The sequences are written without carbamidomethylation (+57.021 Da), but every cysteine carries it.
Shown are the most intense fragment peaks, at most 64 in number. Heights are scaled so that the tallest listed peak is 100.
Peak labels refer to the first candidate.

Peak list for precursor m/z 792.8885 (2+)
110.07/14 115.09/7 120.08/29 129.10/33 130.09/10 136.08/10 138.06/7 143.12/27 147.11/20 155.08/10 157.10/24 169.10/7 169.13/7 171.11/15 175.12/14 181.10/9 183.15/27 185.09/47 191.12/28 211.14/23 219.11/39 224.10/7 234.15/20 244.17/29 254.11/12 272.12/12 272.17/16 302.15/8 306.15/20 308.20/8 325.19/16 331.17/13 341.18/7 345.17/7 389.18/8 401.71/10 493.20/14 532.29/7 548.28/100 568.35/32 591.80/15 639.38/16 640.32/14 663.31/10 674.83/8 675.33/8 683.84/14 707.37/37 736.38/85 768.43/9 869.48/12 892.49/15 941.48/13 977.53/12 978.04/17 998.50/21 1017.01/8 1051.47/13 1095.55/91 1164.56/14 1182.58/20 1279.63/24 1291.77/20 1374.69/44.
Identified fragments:
147.11,y1
234.15,y2
707.37,y6
941.48,y8
998.50,y9
1095.55,y10
548.28,y10(2+)
1182.58,y11
591.80,y11(2+)
1279.63,y12
640.32,y12(2+)
683.84,y13(2+)
219.11,b2
306.15,b3
129.10,y1-18
130.09,y1-17
674.83,y13-18(2+)
191.12,a2
155.08,internal PG
157.10,internal SP-28
185.09,internal SP
254.11,internal SPS-18
272.12,internal SPS
302.15,internal PGF
389.18,internal SPGF
120.08,Imm-F
136.08,Imm-Y
675.33,y13-18(2+) isotope
Peptide: AFSPSPGFSPYNVSK
Confidence: 0.99
Modified residues: none
Intensity explained: 54%
Backbone bonds with an ion: 9 of 14
Observed mass: 1583.762 Da
Stretches of unproven order: A1-F2, F8-S9, P10-V13
Likely co-fragmented peptide: IPPIIEESSSPPYR (2+, m/z 792.92): y1 175.12, b2 211.14, b3 308.20, y4 532.29, y9 1051.47, y10 1164.56, y12 1374.69

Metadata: The material is from Homo sapiens. How were the ions fragmented? By HCD.